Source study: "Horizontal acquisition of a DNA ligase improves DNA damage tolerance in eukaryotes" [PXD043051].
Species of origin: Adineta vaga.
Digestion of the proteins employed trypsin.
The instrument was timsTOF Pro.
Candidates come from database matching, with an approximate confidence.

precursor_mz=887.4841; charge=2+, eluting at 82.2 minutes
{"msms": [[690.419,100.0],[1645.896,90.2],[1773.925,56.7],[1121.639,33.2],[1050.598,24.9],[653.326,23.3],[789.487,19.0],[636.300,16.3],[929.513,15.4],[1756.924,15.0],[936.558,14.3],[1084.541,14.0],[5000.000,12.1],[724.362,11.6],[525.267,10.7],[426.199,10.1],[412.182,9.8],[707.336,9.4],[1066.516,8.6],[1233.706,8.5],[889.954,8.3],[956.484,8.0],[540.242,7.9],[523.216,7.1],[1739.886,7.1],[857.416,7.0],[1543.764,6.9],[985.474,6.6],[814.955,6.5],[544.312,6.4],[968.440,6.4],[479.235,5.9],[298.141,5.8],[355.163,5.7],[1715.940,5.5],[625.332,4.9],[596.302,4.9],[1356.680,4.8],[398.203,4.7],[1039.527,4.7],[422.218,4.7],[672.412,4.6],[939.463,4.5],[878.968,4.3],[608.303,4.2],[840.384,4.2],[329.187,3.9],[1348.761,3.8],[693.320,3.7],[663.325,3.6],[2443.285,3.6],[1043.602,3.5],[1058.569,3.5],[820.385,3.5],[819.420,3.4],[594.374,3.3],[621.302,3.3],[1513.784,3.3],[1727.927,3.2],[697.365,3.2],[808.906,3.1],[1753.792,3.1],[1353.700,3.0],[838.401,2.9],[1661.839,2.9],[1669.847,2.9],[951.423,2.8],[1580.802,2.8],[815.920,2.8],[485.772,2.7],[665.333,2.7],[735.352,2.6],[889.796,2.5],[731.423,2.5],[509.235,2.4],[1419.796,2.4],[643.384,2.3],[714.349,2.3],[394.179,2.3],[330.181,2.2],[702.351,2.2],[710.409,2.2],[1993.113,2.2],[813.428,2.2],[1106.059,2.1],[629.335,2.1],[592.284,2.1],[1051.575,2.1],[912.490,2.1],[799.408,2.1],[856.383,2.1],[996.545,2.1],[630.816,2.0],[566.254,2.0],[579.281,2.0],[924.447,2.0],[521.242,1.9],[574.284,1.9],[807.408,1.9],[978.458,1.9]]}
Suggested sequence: GAPEANLANFVPGYLIK 0.99
Elemental formula: C83H128N20O23; Mass error: +4.2 ppm; Order not shown by the fragments: G1-A2, P3-E4, P12-K17
Fragment annotation:
y6	690.419
y7	789.487
y8	936.558
y9	1050.598
y10	1121.639
y12	1348.761
y13	1419.796
y13²⁺	710.409
y15	1645.896
b4	355.163
b5	426.199
b6	540.242
b7	653.326
b8	724.362
b9	838.401
b10	985.474
b11	1084.541
b6-NH3	523.216
b7-NH3	636.300
b8-NH3	707.336
b10-NH3	968.440
a5	398.203
a7	625.332
precursor-NH3²⁺	878.968
internal APE	298.141
internal PEAN	412.182
internal PEANL	525.267
internal PGYLI	544.312
internal PEANLA	596.302